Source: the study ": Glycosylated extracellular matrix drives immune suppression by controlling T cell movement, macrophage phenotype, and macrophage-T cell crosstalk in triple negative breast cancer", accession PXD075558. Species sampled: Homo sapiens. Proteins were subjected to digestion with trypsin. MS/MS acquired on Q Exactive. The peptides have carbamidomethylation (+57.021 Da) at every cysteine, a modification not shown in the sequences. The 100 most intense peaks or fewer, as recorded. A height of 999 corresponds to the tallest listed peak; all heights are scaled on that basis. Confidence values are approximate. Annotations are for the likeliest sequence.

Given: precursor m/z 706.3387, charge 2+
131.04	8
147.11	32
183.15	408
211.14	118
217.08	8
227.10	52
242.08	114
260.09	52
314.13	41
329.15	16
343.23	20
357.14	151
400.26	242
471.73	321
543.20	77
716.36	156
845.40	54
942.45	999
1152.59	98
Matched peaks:
y(1) +K	147.11
y(3) +PV	343.23
y(4) +G	400.26
y(7) +SND	716.36
y(8) +E	845.40
y(9) +P	942.45
y(9)(2+)	471.73
y(11) +PI	1152.59
b(1) +[Carbamyl]-S	131.04
b(2) +E	260.09
b(3) +P	357.14
b(2)-18	242.08
a(3)	329.15
internal PI-28	183.15
internal PI	211.14
internal ES	217.08
internal EP	227.10
internal PES	314.13
internal PESND	543.20
Proposed sequence: [Carbamyl]-SEPIPESNDGPVK
Assignment confidence: strong
Also possible: none close
PTMs: carbamylation on the N-terminus | Elemental formula: C59H94N16O24 | Monoisotopic mass: 1410.6627 Da | Precursor error: +0.1 ppm | Share of listed intensity explained: 100% | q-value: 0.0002 | Organism: Homo sapiens | Order not shown by the fragments: S7-D9, P11-V12